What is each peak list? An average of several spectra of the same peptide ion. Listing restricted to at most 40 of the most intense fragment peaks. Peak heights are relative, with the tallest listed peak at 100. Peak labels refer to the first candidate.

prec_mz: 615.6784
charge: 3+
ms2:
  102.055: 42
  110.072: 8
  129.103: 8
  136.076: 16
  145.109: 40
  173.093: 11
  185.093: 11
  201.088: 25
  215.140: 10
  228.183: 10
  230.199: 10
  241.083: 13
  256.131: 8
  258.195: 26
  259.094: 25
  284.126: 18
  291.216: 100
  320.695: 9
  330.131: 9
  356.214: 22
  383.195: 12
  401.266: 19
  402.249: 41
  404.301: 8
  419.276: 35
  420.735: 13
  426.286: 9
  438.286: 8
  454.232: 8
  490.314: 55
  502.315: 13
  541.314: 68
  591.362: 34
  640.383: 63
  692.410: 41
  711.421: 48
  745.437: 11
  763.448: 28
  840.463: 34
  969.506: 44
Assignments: {"y1 +K[+144.1021]": 291.22, "y2 +Q": 419.28, "y3 +A": 490.31, "y4 +T": 591.36, "y5 +T": 692.41, "y6 +A": 763.45, "b1 +[+144.1021]-L": 258.20, "b3 +PA": 426.29, "b4 +D": 541.31, "b5 +V": 640.38, "b6 +A": 711.42, "b7 +E": 840.46, "b8 +E": 969.51, "y2-H2O": 401.27, "y2-NH3": 402.25, "y6-H2O": 745.44, "a1": 230.20, "internal AT": 173.09, "internal AE": 201.09, "internal EE-H2O": 241.08, "internal EE": 259.09, "internal PAD": 284.13, "internal AEE": 330.13, "internal PADV": 383.20, "internal PADVA": 454.23, "E immonium": 102.06, "cleaved tag": 145.11}
Assignment: [+144.1021]-LPADVAEELATTAQK[+144.1021] - 99%
PTMs: an iTRAQ 4-plex tag on the N-terminus and an iTRAQ 4-plex tag on K15
Cleavages seen: 13 of 14

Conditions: Biological source: Plasmodium falciparum. Fragmentation by HCD.